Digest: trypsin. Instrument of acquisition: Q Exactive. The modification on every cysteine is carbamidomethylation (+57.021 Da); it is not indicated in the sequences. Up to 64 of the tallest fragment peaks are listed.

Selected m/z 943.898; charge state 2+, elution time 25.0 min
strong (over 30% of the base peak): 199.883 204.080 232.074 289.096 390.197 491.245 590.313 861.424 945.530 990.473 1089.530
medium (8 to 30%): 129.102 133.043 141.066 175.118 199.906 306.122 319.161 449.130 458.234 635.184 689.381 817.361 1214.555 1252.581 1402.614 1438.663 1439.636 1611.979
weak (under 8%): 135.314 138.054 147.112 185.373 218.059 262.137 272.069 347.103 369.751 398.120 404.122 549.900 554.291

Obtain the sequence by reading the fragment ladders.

The 2+ precursor at m/z 943.898 corresponds to a neutral mass of 1885.781 Da.

For the y series, read from the C-terminus and start from water plus a proton (19.018):
y1 147.112: +128.094 = K
y2 262.137: +115.025 = D
y3 319.161: +57.024 = G
y4 390.197: +71.036 = A
y5 491.245: +101.048 = T
y6 590.313: +99.068 = V
y7 689.381: +99.068 = V
y9 861.424: +172.043 = a gap that could be D + G
y10 990.473: +129.049 = E
y11 1089.530: +99.057 = V
y? 1438.663: +349.133 = a gap that could be W + Y
Mass difference, last y ion to MH+: 448.13 = a gap of unknown composition

We read the b series from the N-terminus, starting from a proton (1.007):
b2 232.074: +231.067 = a gap that could be A + C(+57.02)
b3 289.096: +57.022 = G
b4 449.130: +160.034 = C(+57.02)
b6 635.184: +186.054 = a gap that could be A + D, or E + G

Given the precursor mass, the b ion at 635.184 and the y ion at 1089.530 break bonds that are 163.08 apart: Y

Reading, N- to C-terminus: <231.067>GC<186.054>YVE<172.043>VVTAGDK (unresolved stretches are given as masses).

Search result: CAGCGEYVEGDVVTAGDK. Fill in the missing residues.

231.067: C[Carbamidomethyl]A, 231.068 by calculation
186.054: GE, 186.064 by calculation
172.043: GD, 172.048 by calculation
The whole peptide comes to 1885.782 Da, against 1885.781 measured.

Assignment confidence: 0.99
Assignments:
129.10	y1-H2O
133.04	a1
147.11	y1
204.08	a2
218.06	GC internal
232.07	b2
262.14	y2
289.10	b3
319.16	y3
347.10	CGE internal
390.20	y4
404.12	GCGE internal
449.13	b4
491.25	y5
590.31	y6
635.18	b6
689.38	y7
861.42	y9
990.47	y10
1089.53	y11
1438.66	y14